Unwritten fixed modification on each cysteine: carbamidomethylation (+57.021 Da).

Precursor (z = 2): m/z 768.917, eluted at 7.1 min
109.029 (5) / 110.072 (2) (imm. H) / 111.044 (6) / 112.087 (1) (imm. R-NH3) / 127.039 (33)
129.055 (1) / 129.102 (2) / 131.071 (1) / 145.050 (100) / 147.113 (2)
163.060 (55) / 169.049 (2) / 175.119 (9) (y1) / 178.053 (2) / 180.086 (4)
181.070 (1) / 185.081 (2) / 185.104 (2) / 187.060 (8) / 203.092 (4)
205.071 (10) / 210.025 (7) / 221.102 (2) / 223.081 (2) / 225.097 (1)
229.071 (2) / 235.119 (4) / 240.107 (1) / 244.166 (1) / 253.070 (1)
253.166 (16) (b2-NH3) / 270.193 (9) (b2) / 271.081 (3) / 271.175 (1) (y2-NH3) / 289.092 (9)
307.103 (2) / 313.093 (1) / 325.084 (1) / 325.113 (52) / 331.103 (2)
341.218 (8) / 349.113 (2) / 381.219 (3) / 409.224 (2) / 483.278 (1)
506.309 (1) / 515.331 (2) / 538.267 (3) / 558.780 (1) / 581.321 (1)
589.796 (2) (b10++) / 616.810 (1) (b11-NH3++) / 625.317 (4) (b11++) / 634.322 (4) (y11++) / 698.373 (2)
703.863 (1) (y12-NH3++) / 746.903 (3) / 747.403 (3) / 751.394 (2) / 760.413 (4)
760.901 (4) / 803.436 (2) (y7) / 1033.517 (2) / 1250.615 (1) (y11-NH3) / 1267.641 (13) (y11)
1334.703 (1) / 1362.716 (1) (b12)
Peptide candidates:
1. IRPHTETTNQALR	99%
Monoisotopic mass: 1535.8168 Da
Matched intensity: 15%
Bond coverage: 5 of 12
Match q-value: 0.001
Species: Chlamydomonas reinhardtii
Cleavage: one end was not made by the enzyme
Stretches of unproven order: I1-R2, P3-E6, T7-Q10

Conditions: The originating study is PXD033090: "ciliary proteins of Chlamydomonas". The sample originates from Chlamydomonas reinhardtii. Experimental condition: strain: 21gr (CC-1690, mt+); genotype: wild type; material: cilia. Peptides were generated by digestion with trypsin. MS instrument: Q Exactive HF | fragmentation: HCD.